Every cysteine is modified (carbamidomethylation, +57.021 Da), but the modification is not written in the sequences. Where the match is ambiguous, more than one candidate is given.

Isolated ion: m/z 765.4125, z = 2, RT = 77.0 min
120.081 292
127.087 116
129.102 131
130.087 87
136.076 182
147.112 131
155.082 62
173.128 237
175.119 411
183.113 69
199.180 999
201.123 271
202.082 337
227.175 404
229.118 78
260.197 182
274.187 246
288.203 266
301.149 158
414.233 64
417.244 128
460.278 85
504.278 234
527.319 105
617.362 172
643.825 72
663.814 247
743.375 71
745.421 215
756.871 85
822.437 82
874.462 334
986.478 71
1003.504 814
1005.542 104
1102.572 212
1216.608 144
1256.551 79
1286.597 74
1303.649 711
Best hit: LISNVEEQLSEIR (99%)
Molecular formula: C65H112N18O24 | Bonds covered: 11 of 12 | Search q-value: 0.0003 | Observed mass: 1528.810 Da | Peptide ends: one end was not made by the enzyme | Order taken from the database: none
Explained peaks: 199.180 a2, 1003.504 y8, 1303.649 y11, 175.119 y1, 227.175 b2, 202.082 internal-SN, 874.462 y7, 201.123 internal-IS, 288.203 y2, 173.128 internal-IS-CO, 504.278 y4, 745.421 y6, 1102.572 y9, 617.362 y5, 301.149 internal-SNV, 1216.608 y10, 417.244 y3, 527.319 b5, 229.118 internal-VE, 986.478 y8-NH3, 183.113 internal-IS-H2O, 414.233 internal-ISNV

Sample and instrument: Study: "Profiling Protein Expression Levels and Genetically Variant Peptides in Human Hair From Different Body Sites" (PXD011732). Sampled organism(s): Homo sapiens. The digestion used trypsin. Mass spectrometer Q Exactive, fragmentation HCD.